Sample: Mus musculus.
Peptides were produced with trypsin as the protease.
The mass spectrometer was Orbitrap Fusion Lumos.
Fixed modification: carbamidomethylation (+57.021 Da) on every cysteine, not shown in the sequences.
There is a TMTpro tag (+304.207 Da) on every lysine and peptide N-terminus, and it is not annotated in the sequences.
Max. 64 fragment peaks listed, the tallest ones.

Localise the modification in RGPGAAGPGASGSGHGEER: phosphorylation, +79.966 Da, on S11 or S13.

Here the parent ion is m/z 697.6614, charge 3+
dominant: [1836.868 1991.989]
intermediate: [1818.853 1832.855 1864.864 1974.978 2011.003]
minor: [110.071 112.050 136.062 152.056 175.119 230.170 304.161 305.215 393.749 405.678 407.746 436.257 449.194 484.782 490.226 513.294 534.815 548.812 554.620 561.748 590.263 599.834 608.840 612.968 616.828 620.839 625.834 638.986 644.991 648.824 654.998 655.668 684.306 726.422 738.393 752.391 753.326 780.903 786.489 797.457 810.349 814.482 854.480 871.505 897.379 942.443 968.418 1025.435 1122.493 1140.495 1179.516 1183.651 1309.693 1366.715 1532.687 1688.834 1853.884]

So it is S13: RGPGAAGPGASGS[+79.9663]GHGEER. Supporting ion data: b12++ at 620.839 and b11 at 1183.651. Fit: S13, not S11.

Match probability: 99%
Labelled peaks: 175.119 y1 | 304.161 y2 | 490.226 y4 | 684.306 y6 | 814.482 b6 | 407.746 b6++ | 871.505 b7 | 436.257 b7++ | 484.782 b8++ | 513.294 b9++ | 548.812 b10++ | 1183.651 b11 | 620.839 b12++ | 753.326 y7-H3PO4 | 810.349 y8-H3PO4 | 405.678 y8-H3PO4++ | 897.379 y9-H3PO4 | 449.194 y9-H3PO4++ | 968.418 y10-H3PO4 | 1025.435 y11-H3PO4 | 1122.493 y12-H3PO4 | 561.748 y12-H3PO4++ | 1179.516 y13-H3PO4 | 590.263 y13-H3PO4++ | 1532.687 y18-H3PO4 | 726.422 b5-NH3 | 797.457 b6-NH3 | 854.480 b7-NH3 | 1309.693 b13-H3PO4 | 1366.715 b14-H3PO4 | 752.391 b15-H3PO4++ | 780.903 b16-H3PO4++ | 786.489 a6 | 110.071 immonium H | 305.215 tag ion